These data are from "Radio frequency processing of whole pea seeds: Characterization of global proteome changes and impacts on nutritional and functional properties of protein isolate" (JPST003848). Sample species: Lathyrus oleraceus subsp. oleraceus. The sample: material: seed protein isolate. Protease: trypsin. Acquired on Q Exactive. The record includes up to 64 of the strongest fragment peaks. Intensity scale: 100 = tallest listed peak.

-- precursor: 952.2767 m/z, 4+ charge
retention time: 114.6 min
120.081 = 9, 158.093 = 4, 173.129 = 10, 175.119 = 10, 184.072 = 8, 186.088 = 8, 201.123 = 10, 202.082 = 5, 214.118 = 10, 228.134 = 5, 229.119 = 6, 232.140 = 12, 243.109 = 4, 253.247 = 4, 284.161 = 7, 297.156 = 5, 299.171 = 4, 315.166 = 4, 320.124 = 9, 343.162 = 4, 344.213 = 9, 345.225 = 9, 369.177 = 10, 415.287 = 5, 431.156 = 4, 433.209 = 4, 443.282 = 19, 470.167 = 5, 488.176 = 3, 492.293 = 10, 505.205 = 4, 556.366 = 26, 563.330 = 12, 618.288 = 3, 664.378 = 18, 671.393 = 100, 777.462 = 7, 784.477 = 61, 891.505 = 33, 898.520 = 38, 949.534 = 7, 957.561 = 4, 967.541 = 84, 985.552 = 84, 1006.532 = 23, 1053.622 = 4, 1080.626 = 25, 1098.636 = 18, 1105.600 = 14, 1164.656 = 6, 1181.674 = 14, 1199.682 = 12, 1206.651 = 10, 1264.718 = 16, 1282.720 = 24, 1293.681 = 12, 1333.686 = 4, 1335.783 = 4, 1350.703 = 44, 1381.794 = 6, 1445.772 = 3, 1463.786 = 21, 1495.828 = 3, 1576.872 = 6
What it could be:
1. [TMT6plex]-NVLDINSLTTVGGVIGQGFDILGSTVDNLTAFLGR, 90%
Molecular formula: C166[13C]4H278N43[15N]O54; Calculated monoisotopic mass: 3805.0465 Da; Mass error: +8.2 ppm; Backbone bonds with an ion: 24 of 34; Measured neutral mass: 3805.078 Da; Order not fixed by the main ion series: T10-D20
Peak annotations: 120.081 = imm(F); 158.093 = y1-NH3; 173.129 = int. SL-CO; 175.119 = y1; 184.072 = int. NS-H2O; 186.088 = int. GQ; 201.123 = int. SL; 202.082 = int. NS; 214.118 = int. VGG; 228.134 = int. IN; 229.119 = int. LD; 232.140 = y2; 243.109 = int. GQG; 297.156 = int. INS-H2O; 299.171 = int. IGQ; 315.166 = int. INS; 320.124 = int. GFD; 343.162 = int. DIN; 344.213 = b1; 345.225 = y3; 415.287 = a2; 433.209 = int. GFDI; 443.282 = b2; 492.293 = y4; 556.366 = b3; 563.330 = y5; 664.378 = y6; 671.393 = b4; 777.462 = y7; 784.477 = b5; 891.505 = y8; 898.520 = b6; 957.561 = a7; 967.541 = b7-H2O; 985.552 = b7; 1006.532 = y9; 1080.626 = b8-H2O; 1098.636 = b8; 1105.600 = y10; 1181.674 = b9-H2O; 1199.682 = b9; 1206.651 = y11; 1282.720 = b10-H2O; 1293.681 = y12; 1333.686 = y13-NH3; 1350.703 = y13; 1381.794 = b11-H2O; 1445.772 = y14-H2O; 1463.786 = y14; 1495.828 = b13-H2O; 1576.872 = y15